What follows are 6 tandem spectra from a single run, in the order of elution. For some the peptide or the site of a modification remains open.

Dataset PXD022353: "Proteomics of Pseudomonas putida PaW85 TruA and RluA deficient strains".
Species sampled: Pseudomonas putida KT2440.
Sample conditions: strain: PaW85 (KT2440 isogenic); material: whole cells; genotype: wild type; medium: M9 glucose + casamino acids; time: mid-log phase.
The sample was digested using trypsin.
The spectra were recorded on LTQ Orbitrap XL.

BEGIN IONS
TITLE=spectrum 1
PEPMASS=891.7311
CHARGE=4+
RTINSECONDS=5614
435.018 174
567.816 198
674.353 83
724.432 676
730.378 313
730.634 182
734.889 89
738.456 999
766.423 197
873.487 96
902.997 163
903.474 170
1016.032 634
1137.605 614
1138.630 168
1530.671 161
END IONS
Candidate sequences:
1) ERPLEPEPEVVKKPEPAPAPPPPPEPEVRPTR isolated at M+2, probability 60%
Neutral mass: 3562.895 Da (M+2 peak)
Peaks accounted for: 734.889 (y13 2+); 766.423 (b13 2+); 903.474 (b25 3+); 1016.032 (y19 2+)

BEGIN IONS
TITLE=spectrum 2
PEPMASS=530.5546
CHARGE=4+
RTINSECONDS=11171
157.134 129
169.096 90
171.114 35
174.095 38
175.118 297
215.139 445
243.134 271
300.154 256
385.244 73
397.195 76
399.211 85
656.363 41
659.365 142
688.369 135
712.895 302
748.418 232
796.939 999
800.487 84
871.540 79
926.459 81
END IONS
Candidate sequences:
1) LEGIIPALESSHALAEAIKR isolated at M+1, probability 90%
Molecular formula: C94H160N26O29 | Theoretical neutral mass: 2117.1845 Da | Explained intensity: 79% | Species: Pseudomonas putida | Neutral mass: 2118.189 Da (M+1 peak)
Peaks accounted for: 169.096 (internal-PA); 171.114 (internal-GI); 175.118 (y1); 215.139 (a2); 243.134 (b2); 300.154 (b3); 712.895 (y13 2+); 748.418 (y14 2+); 796.939 (y15 2+); 800.487 (y7); 871.540 (y8)

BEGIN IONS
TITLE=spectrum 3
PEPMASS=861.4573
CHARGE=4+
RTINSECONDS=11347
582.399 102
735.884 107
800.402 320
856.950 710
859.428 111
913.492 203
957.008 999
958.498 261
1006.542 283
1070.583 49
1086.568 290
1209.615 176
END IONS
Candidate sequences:
1) GKIIGIDLGTTNSC[Carbamidomethyl]VSILENGNVKVIENAEGAR isolated at M+1, probability 90%
Molecular formula: C145H249N43O51S | Theoretical neutral mass: 3440.7933 Da | Explained intensity: 86% | Species: Pseudomonas putida | Neutral mass: 3441.800 Da (M+1 peak)
Peaks accounted for: 582.399 (b6); 735.884 (y14 2+); 800.402 (y15 2+); 856.950 (y16 2+); 859.428 (y8); 913.492 (y17 2+); 957.008 (y18 2+); 958.498 (y9); 1006.542 (y19 2+)

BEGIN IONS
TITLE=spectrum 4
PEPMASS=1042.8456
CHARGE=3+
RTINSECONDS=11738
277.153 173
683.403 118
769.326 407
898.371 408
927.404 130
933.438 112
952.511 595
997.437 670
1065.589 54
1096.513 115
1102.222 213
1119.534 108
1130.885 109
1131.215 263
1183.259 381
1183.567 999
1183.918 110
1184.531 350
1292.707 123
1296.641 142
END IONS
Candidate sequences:
1) VGKEGVITVEEGSGLENELSVVEGM[Oxidation]QFDR isolated at M+3, probability 60%
Neutral mass: 3125.515 Da (M+3 peak)
Peaks accounted for: 277.153 (b6-NH3 2+); 683.403 (b7); 769.326 (y6); 898.371 (y7); 933.438 (y8-CH4SO); 997.437 (y8); 1096.513 (y9); 1119.534 (y10-CH4SO); 1296.641 (y11)

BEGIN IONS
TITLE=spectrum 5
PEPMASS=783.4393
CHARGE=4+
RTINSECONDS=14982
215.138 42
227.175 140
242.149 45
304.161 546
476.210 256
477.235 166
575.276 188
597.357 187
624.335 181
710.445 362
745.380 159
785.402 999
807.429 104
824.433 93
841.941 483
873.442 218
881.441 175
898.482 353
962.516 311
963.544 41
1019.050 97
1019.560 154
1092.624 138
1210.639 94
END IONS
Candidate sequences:
1) LLLEAGIPEGVLQLLPGRGETVGAGLVGDER isolated at M+2, probability 90%
Molecular formula: C138H234N38O44 | Theoretical neutral mass: 3127.7241 Da | Explained intensity: 87% | Species: Pseudomonas putida | Neutral mass: 3129.728 Da (M+2 peak)
Peaks accounted for: 227.175 (b2); 242.149 (internal-LQ); 304.161 (y2); 476.210 (y4); 575.276 (y5); 597.357 (b6); 624.335 (internal-PEGVLQ); 710.445 (b7); 745.380 (y7); 785.402 (y16 2+); 841.941 (y17 2+); 873.442 (y9); 898.482 (y18 2+); 962.516 (y19 2+); 1019.050 (y20 2+); 1019.560 (y20 2+ M+1); 1092.624 (b11)

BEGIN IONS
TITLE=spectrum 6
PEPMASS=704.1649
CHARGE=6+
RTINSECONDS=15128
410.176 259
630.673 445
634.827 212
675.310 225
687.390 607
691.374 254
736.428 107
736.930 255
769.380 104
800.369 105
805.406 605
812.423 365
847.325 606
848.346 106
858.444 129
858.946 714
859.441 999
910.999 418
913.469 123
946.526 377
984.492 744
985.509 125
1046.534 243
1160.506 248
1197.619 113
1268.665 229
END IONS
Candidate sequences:
1) GDFHDQFVVDMIQGGAGTSTNMNANEVIANVALEAMGHQK isolated at M+3, probability 50%
Neutral mass: 4218.946 Da (M+3 peak)
Peaks accounted for: 634.827 (y12 2+); 691.374 (y13 2+); 800.369 (y7); 805.406 (y15 2+); 847.325 (b7); 913.469 (y8); 984.492 (y9); 1160.506 (b10); 1197.619 (y11); 1268.665 (y12)